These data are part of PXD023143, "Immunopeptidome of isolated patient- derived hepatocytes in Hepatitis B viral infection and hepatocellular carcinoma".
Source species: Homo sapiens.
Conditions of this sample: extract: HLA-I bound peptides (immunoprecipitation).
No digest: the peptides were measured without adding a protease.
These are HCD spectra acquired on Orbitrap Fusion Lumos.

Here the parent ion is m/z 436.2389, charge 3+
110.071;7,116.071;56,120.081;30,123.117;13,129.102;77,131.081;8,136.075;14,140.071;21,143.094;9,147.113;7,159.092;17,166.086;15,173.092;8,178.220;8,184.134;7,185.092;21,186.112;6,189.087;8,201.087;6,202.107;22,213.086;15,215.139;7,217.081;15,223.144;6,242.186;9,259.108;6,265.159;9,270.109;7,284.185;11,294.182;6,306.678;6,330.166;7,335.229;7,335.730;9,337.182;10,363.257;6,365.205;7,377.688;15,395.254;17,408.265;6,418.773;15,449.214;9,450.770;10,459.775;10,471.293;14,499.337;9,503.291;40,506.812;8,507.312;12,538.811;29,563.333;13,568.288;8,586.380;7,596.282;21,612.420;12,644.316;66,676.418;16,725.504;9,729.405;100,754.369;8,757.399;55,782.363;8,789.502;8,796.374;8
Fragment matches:
m/z 129.102: y1-H2O
m/z 147.113: y1
m/z 213.086: b2-H2O
m/z 242.186: y2-H2O
m/z 363.257: y6-CH4SO(2+)
m/z 395.254: y6(2+)
m/z 450.770: y7-H2O(2+)
m/z 459.775: y7(2+)
m/z 471.293: y8-CH4SO(2+)
m/z 499.337: y4-CH4SO
m/z 503.291: y8(2+)
m/z 506.812: y9-CH4SO(2+)
m/z 538.811: y9(2+)
m/z 563.333: y4
m/z 612.420: y5-CH4SO
m/z 676.418: y5
m/z 725.504: y6-CH4SO
m/z 789.502: y6
Candidate: ETASELLM[+15.9949]RLK
Confidence: 0.99
Other contenders: nothing close
PTMs: oxidation on M8; Formula: C55H99N15O19S; Precursor mass error: -1.0 ppm; Matched intensity: 30%; Backbone bonds with an ion: 7 of 10; Protein: Spectrin beta chain, non-erythrocytic 1 (SPTBN1, Q01082); Location: 1262-1272; Protein's organism: Homo sapiens; Measured neutral mass: 1305.695 Da; Stretches of unproven order: E1-T2, M8-L10